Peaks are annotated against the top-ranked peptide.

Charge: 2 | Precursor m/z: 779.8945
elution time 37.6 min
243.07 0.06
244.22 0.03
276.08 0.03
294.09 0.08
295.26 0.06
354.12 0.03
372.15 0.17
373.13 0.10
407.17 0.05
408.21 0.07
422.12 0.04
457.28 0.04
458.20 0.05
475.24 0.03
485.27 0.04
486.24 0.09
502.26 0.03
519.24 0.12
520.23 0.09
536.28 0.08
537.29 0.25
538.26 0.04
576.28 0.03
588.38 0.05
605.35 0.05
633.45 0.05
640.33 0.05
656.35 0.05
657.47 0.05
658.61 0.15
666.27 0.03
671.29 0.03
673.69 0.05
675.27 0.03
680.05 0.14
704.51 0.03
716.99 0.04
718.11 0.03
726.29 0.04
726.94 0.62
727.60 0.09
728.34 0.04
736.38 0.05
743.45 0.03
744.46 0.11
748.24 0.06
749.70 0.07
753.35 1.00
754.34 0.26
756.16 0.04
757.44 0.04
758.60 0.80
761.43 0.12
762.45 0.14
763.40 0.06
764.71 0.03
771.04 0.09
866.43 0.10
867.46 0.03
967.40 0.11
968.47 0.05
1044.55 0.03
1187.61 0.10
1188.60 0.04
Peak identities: y3 +C[Carbamidomethyl]SR at 422.12, y5 +PH at 656.35, y6 +P at 753.35, y7 +L at 866.43, y8 +T at 967.40, y10 +GY at 1187.61, y11²⁺ +K at 658.61, b3 +[Carbamyl]-SIK at 372.15, y6-NH3 at 736.38, b6-H2O at 675.27, precursor-H2O²⁺ at 771.04, y6+i at 754.34, y7+i at 867.46, y8+i at 968.47, y10+i at 1188.60
Best hit: [Carbamyl]-SIKGYTLPPHC[Carbamidomethyl]SR
Confidence: low, 50%
Close rivals: SIK[Carbamyl]GYTLPPHC[Carbamidomethyl]SR, very low, 30%
Localization is not certain.
Protein's organism: Mus musculus | Observed mass: 1557.774 Da

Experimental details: This sample is of Mus musculus origin. Soleus muscle proteins, apparently split into soluble and insoluble fractions, tryptic digestion, LC-MS/MS data-dependent acquisition on LTQ Orbitrap Elite; Mascot search against UniProt, 1% FDR; label-free quantification in Progenesis. Protein digestion was performed with trypsin. The spectra come from LTQ Orbitrap Elite, and fragmentation was by CID. The fragment scans are low resolution (about ±0.5 m/z).